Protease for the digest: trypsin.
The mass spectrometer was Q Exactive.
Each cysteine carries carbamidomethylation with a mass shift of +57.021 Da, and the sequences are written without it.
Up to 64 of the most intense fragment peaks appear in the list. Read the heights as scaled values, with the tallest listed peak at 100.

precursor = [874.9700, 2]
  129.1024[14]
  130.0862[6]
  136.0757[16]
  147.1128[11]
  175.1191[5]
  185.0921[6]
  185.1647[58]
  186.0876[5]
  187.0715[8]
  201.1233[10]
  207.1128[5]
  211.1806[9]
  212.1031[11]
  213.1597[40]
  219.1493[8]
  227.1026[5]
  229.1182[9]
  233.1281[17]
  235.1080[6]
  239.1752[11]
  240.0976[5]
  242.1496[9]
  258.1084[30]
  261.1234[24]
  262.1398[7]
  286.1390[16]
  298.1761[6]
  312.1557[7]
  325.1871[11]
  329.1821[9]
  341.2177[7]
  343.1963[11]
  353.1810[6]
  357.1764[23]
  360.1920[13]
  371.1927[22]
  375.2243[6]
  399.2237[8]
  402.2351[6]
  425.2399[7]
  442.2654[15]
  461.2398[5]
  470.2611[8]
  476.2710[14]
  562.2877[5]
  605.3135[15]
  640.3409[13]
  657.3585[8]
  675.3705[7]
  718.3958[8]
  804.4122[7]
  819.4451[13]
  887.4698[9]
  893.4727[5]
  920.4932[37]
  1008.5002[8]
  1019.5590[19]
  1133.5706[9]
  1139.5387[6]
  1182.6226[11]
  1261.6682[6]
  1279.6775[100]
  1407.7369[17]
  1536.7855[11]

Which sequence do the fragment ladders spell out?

The neutral mass of the precursor (m/z 874.9700, 2+) is 1747.925 Da.

y series read C-terminus first; origin at water plus a proton (19.018):
y1 147.1128: +128.0950 = K
y2 262.1398: +115.0270 = D
y3 375.2243: +113.0845 = L/I
y4 476.2710: +101.0467 = T
y5 605.3135: +129.0425 = E
y6 718.3958: +113.0823 = L/I
y7 819.4451: +101.0493 = T
y8 920.4932: +101.0481 = T
y9 1019.5590: +99.0658 = V
y10 1182.6226: +163.0636 = Y
y11 1279.6775: +97.0549 = P
y ion 1407.7369: +128.0594 = perhaps Q, or A + G (order unknown)
y ion 1536.7855: +129.0486 = E
Beyond the last y ion, up to the whole peptide (MH+): 212.15 = perhaps L/I + V (order unknown)

b ions: N-terminus first, starting mass one proton (1.007):
b2 213.1597: +212.1524 = perhaps L/I + V (order unknown)
b ion 399.2237: +186.0640 = perhaps W, or A + D, or E + G (order unknown)
b ion 470.2611: +71.0374 = A

Given the precursor mass, the b ion at 399.2237 and the y ion at 1407.7369 break bonds that are 57.02 apart: G

Combined: [212.1524]EGAPYVTTLETLDK. These steps give only the mass of each gap. L stands for leucine or isoleucine, which have the same mass.

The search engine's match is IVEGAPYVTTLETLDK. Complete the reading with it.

- IV: calculated 212.152, observed 212.1524
Total: 1747.924 Da calculated, 1747.925 Da from the precursor.

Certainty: 99%
Peak identities:
y1-H2O+: 129.1024
y1-NH3+: 130.0862
imm. Y: 136.0757
y1+: 147.1128
a2+: 185.1647
internal EG: 187.0715
internal VT: 201.1233
b2+: 213.1597
internal VE: 229.1182
internal PY-CO: 233.1281
internal EGA-H2O: 240.0976
internal EGA: 258.1084
internal PY: 261.1234
y2+: 262.1398
internal VEG: 286.1390
internal VEGA: 357.1764
internal PYV: 360.1920
y3+: 375.2243
b4+: 399.2237
a5+: 442.2654
internal PYVT: 461.2398
b5+: 470.2611
y4+: 476.2710
internal PYVTT: 562.2877
y5+: 605.3135
y11++: 640.3409
internal PYVTTL: 675.3705
y6+: 718.3958
y7+: 819.4451
y8+: 920.4932
y9+: 1019.5590
y10+: 1182.6226
y11-H2O+: 1261.6682
y11+: 1279.6775
y13+: 1407.7369
y14+: 1536.7855